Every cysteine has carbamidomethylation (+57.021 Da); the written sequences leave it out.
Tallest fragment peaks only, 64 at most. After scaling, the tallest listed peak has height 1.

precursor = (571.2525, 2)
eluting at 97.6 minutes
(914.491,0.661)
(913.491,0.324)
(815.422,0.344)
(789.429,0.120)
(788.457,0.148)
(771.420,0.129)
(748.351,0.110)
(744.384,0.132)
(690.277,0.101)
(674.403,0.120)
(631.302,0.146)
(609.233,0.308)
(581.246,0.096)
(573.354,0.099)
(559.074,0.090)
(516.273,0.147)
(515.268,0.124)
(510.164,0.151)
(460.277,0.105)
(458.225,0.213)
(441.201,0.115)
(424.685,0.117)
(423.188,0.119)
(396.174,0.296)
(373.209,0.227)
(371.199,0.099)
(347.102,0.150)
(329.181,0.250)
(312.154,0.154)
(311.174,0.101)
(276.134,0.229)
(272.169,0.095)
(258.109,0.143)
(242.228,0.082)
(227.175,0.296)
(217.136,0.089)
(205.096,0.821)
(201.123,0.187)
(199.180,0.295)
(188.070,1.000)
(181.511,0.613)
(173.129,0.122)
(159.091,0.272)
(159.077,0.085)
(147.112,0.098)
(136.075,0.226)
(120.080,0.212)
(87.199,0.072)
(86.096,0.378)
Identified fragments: 205.096 is y1, 276.134 is y2, 347.102 is b3, 510.164 is b4, 609.233 is b5, 329.181 is VTGA internal, 136.075 is imm. Y, 159.091 is imm. W
Peptide: CADYVVTGAW - 99%
Modifications: only the fixed ones; Theoretical neutral mass: 1140.4910 Da; Intensity explained: 23%; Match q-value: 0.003; Protein match: Phosphoserine aminotransferase (PSAT1, Q9Y617); Order not fixed by the main ion series: C1-D3, V6-G8

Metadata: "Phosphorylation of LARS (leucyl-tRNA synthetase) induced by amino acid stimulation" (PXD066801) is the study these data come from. The sample was sourced from Homo sapiens. The study asks which post-translational modifications leucyl-tRNA synthetase (LARS) acquires when cells are stimulated with amino acids, linked to its lysosomal, mTORC1-activating role. FLAG-tagged LARS expressed in HEK293T cells was affinity-purified after 24 h amino acid starvation or after 1 h amino acid restimulation, and the LARS gel band was analysed for phosphorylation. Digestion: trypsin. Source instrument: Orbitrap Eclipse.